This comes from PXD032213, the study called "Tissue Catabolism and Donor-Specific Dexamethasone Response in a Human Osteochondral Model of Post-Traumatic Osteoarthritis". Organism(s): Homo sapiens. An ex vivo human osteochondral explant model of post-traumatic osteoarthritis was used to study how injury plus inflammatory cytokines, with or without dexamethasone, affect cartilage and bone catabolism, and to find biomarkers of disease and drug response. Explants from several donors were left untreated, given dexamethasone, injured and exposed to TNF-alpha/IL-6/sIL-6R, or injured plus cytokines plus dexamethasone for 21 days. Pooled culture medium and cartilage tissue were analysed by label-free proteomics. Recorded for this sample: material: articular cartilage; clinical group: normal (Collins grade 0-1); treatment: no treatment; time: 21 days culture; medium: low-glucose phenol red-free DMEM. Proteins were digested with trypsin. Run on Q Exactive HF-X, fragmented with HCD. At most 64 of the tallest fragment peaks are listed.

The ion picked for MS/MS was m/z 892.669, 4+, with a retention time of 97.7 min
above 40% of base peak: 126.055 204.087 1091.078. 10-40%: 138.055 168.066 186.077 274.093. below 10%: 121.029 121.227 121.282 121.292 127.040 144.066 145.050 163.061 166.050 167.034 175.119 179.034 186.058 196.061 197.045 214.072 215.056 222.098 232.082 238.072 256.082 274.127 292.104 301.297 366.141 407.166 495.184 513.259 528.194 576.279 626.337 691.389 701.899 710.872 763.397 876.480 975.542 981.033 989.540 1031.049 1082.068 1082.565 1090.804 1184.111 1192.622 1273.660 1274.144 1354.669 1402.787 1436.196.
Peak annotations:
| m/z | ion |
|---|---|
| 175.119 | y1 +R |
| 513.259 | y4 +SHN |
| 626.337 | y5 +L |
| 763.397 | y6 +H |
| 876.480 | y7 +L |
| 975.542 | y8 +V |
| 1402.787 | y12 |
| 701.899 | y12 2+ |
| 576.279 | b5 |
| 138.055 | HexNAc fragment |
| 144.066 | HexNAc fragment |
| 168.066 | HexNAc-2H2O |
| 186.077 | HexNAc-H2O |
| 204.087 | HexNAc |
| 274.093 | NeuAc-H2O |
| 292.104 | NeuAc |
| 366.141 | HexHexNAc |
| 528.194 | Hex2HexNAc |
| 989.540 | Y0 2+ |
| 1091.078 | Y1 2+ |
| 1192.622 | Y2 2+ |
| 1354.669 | Y4 2+ |
Peptide matches: {"NSFN(+1589.57)ISNLLVLHLSHNR": 0.90}
Mods: an N-glycan of composition HexNAc4Hex3NeuAc1 on N4
Theoretical neutral mass: 3566.6258 Da
From protein: Prolargin (PRELP, P51888)
Position in protein: 286-302